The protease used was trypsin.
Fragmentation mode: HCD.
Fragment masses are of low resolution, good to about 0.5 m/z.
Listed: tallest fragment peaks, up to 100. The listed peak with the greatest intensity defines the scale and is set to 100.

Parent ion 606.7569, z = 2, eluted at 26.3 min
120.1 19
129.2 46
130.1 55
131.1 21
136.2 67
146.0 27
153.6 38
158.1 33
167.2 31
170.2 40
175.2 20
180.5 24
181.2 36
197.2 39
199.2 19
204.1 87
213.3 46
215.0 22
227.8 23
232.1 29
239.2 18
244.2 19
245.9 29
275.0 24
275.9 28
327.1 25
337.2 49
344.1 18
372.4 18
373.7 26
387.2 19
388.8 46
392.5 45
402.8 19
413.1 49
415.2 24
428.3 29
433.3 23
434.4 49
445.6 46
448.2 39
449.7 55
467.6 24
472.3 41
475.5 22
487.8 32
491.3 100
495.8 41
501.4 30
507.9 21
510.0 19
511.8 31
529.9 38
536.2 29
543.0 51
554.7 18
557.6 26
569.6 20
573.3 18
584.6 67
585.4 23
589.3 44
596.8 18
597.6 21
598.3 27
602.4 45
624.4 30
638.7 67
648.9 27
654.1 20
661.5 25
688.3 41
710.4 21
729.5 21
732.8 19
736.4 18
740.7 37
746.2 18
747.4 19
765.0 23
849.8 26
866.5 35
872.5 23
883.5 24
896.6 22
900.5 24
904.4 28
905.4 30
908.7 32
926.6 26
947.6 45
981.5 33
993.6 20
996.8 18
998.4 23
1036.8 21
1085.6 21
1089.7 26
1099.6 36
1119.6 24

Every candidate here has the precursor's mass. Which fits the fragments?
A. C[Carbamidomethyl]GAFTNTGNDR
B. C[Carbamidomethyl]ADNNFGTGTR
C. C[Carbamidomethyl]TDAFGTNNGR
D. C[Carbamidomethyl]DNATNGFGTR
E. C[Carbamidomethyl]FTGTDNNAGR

Choice B, C[Carbamidomethyl]ADNNFGTGTR. The b and y ion matches total 2 for A, 10 for B, 5 for C, 3 for D and 7 for E.

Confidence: very high, 99%
Annotated peaks: 120.1 [immonium F]; 175.2 [y1+]; 204.1 [a2+]; 232.1 [b2+]; 433.3 [a4+]; 434.4 [y4+]; 491.3 [y5+]; 638.7 [y6+]; 866.5 [y8+]; 981.5 [y9+]